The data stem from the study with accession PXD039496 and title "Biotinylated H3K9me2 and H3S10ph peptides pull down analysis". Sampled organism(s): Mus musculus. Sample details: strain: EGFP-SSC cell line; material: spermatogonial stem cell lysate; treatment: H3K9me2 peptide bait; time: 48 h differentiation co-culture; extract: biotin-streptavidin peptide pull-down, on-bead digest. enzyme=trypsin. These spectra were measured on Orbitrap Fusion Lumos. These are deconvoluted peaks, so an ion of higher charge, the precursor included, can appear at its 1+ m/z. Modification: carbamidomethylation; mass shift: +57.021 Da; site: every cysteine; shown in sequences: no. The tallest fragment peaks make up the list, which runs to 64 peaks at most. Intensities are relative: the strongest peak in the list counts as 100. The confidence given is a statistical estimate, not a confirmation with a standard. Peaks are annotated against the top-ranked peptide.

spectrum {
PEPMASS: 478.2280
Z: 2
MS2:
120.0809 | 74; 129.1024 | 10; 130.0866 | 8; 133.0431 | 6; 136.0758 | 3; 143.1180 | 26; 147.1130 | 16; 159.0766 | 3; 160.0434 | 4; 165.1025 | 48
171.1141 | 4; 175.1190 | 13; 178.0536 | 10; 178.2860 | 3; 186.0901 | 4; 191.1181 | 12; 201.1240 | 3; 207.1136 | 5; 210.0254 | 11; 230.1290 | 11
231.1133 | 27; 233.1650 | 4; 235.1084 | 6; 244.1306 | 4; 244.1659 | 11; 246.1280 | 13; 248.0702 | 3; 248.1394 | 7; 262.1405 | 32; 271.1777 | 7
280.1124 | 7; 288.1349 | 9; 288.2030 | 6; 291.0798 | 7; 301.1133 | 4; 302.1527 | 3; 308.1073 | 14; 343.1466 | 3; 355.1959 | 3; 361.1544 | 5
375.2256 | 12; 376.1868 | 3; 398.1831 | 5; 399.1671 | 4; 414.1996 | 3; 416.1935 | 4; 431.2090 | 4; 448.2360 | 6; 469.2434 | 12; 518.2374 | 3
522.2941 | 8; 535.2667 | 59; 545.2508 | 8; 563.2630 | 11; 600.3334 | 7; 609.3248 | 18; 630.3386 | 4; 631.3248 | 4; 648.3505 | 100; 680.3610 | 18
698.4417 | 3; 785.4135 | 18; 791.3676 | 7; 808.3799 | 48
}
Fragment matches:
* 175.12 = y1+ +R
* 288.20 = y2+ +I
* 448.24 = y3+ +C
* 535.27 = y4+ +S
* 648.35 = y5+ +L
* 808.38 = y6+ +C
* 308.11 = b2+ +FC
* 271.18 = y2-NH3+
* 431.21 = y3-NH3+
* 518.24 = y4-NH3+
* 630.34 = y5-H2O+
* 631.32 = y5-NH3+
* 280.11 = a2+
* 201.12 = internal LS
* 248.07 = internal SC
* 343.15 = internal CLS-H2O
* 361.15 = internal CLS
* 120.08 = F immonium
* 133.04 = C(cam) immonium
Best candidate: FCLSCIR, 99%
Modified residues: only the fixed ones | Molecular formula: C40H66N12O11S2 | Backbone bonds with an ion: 6 of 6 | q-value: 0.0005 | Taxon: Mus musculus | Order not fixed by the main ion series: none